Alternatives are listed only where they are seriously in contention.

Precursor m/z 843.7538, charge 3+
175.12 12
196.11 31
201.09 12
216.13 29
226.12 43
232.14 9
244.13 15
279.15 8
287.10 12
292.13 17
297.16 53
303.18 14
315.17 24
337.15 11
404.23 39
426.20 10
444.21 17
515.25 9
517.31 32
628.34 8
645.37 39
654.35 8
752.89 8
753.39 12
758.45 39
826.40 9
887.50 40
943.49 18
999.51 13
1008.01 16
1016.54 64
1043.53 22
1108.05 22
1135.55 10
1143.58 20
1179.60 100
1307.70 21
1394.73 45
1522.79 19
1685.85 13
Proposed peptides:
1. SK(fo)AEAESLYQSKYEELQITAGR - tentative
2. (fo)-SKAEAESLYQSKYEELQITAGR - speculative
Organism: Homo sapiens
Neutral mass: 2528.240 Da
Peak identities, assuming the first:
175.12 12 y1
196.11 31 unassigned
201.09 12 internal AE
216.13 29 a2
226.12 43 b2-H2O
232.14 9 y2
244.13 15 b2
279.15 8 unassigned
287.10 12 unassigned
292.13 17 internal YQ
297.16 53 b3-H2O
303.18 14 y3
315.17 24 b3
337.15 11 unassigned
404.23 39 y4
426.20 10 b4-H2O
444.21 17 b4
515.25 9 b5
517.31 32 y5
628.34 8 y6-NH3
645.37 39 y6
654.35 8 y11²⁺
752.89 8 y13-H2O²⁺
753.39 12 y13-NH3²⁺
758.45 39 y7
826.40 9 b8-H2O
887.50 40 y8
943.49 18 y16²⁺
999.51 13 y9-NH3
1008.01 16 y17²⁺
1016.54 64 y9
1043.53 22 y18²⁺
1108.05 22 y19²⁺
1135.55 10 unassigned
1143.58 20 y20²⁺
1179.60 100 y10
1307.70 21 y11
1394.73 45 y12
1522.79 19 y13
1685.85 13 y14

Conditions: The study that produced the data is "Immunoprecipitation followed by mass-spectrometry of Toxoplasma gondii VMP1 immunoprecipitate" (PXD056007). The sample was taken from Toxoplasma gondii RH. Sample details: strain: RH TIR1; material: tachyzoites grown in human foreskin fibroblasts; genotype: parental (RHTIR1); treatment: no auxin (IAA); time: 48 h post-infection; extract: anti-HA immunoprecipitate. Digestion: trypsin. Precursors were fragmented using HCD; instrument: Q Exactive HF.